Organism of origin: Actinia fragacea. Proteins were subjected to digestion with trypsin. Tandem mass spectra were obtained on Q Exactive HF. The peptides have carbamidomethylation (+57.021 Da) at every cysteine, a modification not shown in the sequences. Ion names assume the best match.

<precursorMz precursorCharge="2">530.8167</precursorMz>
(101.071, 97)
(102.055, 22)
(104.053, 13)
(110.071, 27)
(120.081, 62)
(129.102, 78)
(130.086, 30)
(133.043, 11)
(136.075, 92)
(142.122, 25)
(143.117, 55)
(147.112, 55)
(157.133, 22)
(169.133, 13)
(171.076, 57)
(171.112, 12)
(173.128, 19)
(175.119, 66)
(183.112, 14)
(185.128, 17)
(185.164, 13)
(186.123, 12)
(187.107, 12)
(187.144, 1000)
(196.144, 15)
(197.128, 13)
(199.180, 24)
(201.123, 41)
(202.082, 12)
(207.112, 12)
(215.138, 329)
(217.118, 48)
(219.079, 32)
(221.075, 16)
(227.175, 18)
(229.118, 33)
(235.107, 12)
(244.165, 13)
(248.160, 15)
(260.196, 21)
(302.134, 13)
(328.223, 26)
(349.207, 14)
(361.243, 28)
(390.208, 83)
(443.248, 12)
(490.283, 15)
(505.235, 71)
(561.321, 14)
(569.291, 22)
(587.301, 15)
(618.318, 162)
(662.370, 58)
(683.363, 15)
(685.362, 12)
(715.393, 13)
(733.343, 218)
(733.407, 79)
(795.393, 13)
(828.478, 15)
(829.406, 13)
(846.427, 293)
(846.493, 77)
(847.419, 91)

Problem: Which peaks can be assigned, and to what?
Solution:
ion	m/z
a2	187.144
b2	215.138
y7	733.407
y1-H2O	129.102
y8	846.493
y6	662.370
y1	147.112
y1-NH3	130.086
y3	361.243
b3	328.223
IL-CO internal	199.180
LA-CO internal	157.133
imm E	102.055
y2	260.196
IL internal	227.175
LA internal	185.128
y8-H2O	828.478
y4	490.283
y5	561.321
y7-H2O	715.393
b2-H2O	197.128
TAE internal	302.134

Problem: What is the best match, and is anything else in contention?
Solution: TILATAETLK
P(correct): 99%
Probably co-isolated: TLLDIDNTR (2+), giving y1 175.119, y3 390.208, b4 443.248, y4 505.235, y5 618.318, y6 733.343, y7 846.427